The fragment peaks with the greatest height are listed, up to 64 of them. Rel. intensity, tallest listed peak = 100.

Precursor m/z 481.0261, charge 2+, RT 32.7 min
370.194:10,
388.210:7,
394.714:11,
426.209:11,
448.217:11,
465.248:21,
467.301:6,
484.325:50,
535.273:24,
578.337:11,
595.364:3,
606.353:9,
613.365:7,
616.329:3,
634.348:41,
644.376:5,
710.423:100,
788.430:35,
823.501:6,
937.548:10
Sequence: unassigned

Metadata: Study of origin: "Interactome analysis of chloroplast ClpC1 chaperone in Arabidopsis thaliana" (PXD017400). The biological source of the sample is Arabidopsis thaliana. Sample conditions: material: rosette leaf, StrepTactin affinity eluate. Proteins were digested with trypsin. MS used: Q Exactive.